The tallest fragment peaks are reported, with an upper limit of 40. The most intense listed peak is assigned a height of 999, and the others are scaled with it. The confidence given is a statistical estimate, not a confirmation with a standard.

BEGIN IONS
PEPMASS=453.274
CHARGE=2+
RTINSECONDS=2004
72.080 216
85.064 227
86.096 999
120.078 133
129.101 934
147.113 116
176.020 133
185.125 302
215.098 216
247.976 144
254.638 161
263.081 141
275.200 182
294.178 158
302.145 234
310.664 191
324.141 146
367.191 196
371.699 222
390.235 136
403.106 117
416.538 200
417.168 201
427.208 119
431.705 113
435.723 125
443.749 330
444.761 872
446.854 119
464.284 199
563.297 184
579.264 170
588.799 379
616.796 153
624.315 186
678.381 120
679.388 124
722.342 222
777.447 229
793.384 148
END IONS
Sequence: KVVDVAFK (99%)
Chemical formula: C43H72N10O11
Calculated mass: 904.5382 Da
Bond coverage: 5 of 7
Protein: ATP synthase subunit d, mitochondrial (L484_014126, W9SNX9)
Residues: 7-14
Identified fragments: 147.11 (y(1)+ +K), 294.18 (y(2)+ +F), 464.28 (y(4)+ +VA), 678.38 (y(6)+ +VD), 777.45 (y(7)+ +V), 129.10 (y(1)-H2O+), 444.76 (parent-NH3++), 72.08 (imm V)

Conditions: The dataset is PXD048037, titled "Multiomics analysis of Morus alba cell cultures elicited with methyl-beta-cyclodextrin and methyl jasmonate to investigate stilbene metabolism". Organism(s): Morus alba. Protease: trypsin. MS2 spectra: CID, acquired on 6550 iFunnel Q-TOF LC/MS.